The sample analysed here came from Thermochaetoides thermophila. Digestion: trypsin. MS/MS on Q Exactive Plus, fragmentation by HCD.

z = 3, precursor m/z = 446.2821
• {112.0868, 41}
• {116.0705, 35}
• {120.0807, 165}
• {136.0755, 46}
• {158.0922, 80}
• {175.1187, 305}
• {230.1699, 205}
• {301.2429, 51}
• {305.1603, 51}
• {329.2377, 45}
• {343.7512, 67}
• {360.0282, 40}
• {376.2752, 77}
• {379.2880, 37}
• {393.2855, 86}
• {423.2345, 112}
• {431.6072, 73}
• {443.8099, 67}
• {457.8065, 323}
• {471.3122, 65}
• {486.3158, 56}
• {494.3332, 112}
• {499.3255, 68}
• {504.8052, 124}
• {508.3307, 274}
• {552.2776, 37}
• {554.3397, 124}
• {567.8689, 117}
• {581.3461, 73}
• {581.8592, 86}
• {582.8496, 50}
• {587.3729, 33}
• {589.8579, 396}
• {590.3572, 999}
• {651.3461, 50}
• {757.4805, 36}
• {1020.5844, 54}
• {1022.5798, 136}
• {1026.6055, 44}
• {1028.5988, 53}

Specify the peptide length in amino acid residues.
7 amino acid residues.

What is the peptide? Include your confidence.
(tmt)-VK(tmt)VETFR - 99%

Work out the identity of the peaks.
imm(R-NH3) (112.09) | imm(F) (120.08) | y1-NH3+ (158.09) | y1+ (175.12) | tag ion (230.17) | a1+ (301.24) | y2-NH3+ (305.16) | b1+ (329.24) | b2++ (343.75) | b3++ (393.29) | y3+ (423.23) | b4++ (457.81) | b5-H2O++ (499.33) | y6++ (504.81) | b5++ (508.33) | y4+ (552.28) | b6++ (581.86) | y5+ (651.35)

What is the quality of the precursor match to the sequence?
The m/z calculates to 446.2833, so the error is -2.6 ppm.

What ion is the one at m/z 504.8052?
The identity of the m/z 504.8052 peak is y6++: the last 6 residues (KVETFR), charge 2+.

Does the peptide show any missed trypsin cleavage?
1 skipped, after K2.

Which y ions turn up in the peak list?
y1, y3, y4, y5 and y6.